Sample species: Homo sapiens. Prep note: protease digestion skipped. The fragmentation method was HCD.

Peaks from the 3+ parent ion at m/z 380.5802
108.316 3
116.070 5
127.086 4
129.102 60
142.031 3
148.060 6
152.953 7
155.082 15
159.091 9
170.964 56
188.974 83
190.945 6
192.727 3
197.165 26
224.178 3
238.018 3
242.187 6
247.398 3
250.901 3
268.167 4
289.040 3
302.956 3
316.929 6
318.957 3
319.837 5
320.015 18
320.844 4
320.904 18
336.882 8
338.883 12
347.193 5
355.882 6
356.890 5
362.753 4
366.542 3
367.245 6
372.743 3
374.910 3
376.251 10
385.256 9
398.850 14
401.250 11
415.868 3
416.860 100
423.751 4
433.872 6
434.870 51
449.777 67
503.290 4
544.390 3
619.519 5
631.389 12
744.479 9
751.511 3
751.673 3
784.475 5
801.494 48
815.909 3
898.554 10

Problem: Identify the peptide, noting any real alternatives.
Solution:
1. KIPGLKRKAE: confident, 99%

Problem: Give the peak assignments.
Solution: y8(2+) at 449.777, y7 at 801.494, y5 at 631.389, y7(2+) at 401.250, y8 at 898.554, y6 at 744.479, y1 at 148.060, b2 at 242.187, y3 at 347.193, y7-NH3 at 784.475, y4 at 503.290, int IPG at 268.167, y6(2+) at 372.743, precursor-NH3(3+) at 374.910, b2-H2O at 224.178

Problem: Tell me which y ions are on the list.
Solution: y1, y3, y4, y5, y6, y7 and y8.

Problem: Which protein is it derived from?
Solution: Reticulon-4 (RTN4, Q9NQC3), residues 1183 to 1192.